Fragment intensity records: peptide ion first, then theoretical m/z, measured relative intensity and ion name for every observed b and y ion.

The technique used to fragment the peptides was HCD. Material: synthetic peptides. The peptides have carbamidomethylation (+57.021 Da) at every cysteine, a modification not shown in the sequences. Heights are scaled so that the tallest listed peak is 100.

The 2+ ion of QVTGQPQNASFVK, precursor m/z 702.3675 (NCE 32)
147.113 | 11 y1; 228.134 | 20 b2; 246.181 | 7 y2; 329.182 | 5 b3; 386.203 | 9 b4; 393.250 | 6 y3; 445.740 | 11 y8^2; 480.282 | 10 y4; 514.262 | 4 b5; 551.319 | 6 y5;
665.362 | 11 y6; 793.420 | 4 y7; 890.473 | 100 y8; 1018.532 | 2 y9; 1075.553 | 13 y10; 1176.601 | 34 y11; 1275.669 | 1 y12

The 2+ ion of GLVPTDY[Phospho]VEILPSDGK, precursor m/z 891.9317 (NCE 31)
147.113 | 3 y1; 171.113 | 17 b2; 204.134 | 8 y2; 270.181 | 4 b3; 319.161 | 6 y3; 406.193 | 5 y4; 503.246 | 89 y5; 616.330 | 35 y6; 708.818 | 3 y12^2; 729.414 | 9 y7;
757.345 | 100 y13^2; 806.879 | 6 y14^2; 858.457 | 11 y8; 957.525 | 7 y9; 1200.555 | 4 y10; 1315.582 | 9 y11; 1416.629 | 5 y12; 1513.682 | 13 y13

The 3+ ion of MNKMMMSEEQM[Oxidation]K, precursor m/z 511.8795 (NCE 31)
147.113 | 19 y1; 246.091 | 13 b2; 253.117 | 2 b4^2; 294.148 | 29 y2; 318.637 | 4 b5^2; 340.650 | 2 y5^2; 374.186 | 31 b3; 384.157 | 9 b6^2; 422.207 | 16 y3; 449.686 | 3 y7^2;
515.206 | 1 y8^2; 551.249 | 53 y4; 620.745 | 1 b10^2; 636.267 | 68 b5; 644.774 | 19 y10^2; 680.292 | 39 y5; 701.795 | 27 y11^2; 767.324 | 100 y6; 854.339 | 4 b7; 898.365 | 23 y7;
1029.405 | 18 y8; 1160.445 | 13 y9

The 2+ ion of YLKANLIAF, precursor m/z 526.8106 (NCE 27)
166.086 | 90 y1; 237.123 | 100 y2; 277.155 | 6 b2; 350.207 | 2 y3; 352.211 | 11 b6^2; 405.250 | 2 b3; 408.753 | 8 b7^2; 444.271 | 4 b8^2; 476.287 | 4 b4; 590.330 | 8 b5;
703.414 | 89 b6; 776.466 | 16 y7; 816.498 | 59 b7; 887.535 | 27 b8; 889.551 | 3 y8

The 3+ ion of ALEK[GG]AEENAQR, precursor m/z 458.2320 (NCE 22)
175.119 | 4 y1; 185.128 | 35 b2; 244.632 | 3 y4^2; 303.178 | 9 y2; 309.154 | 2 y5^2; 314.171 | 6 b3; 373.675 | 1 y6^2; 374.215 | 14 y3; 378.698 | 4 b6^2; 409.194 | 3 y7^2;
443.219 | 7 b7^2; 488.258 | 24 y4; 500.241 | 2 b8^2; 530.263 | 29 y8^2; 535.759 | 1 b9^2; 556.309 | 5 b4; 594.784 | 100 y9^2; 617.300 | 19 y5; 627.346 | 4 b5; 651.326 | 13 y10^2;
746.343 | 8 y6; 756.389 | 4 b6; 817.380 | 12 y7; 885.431 | 3 b7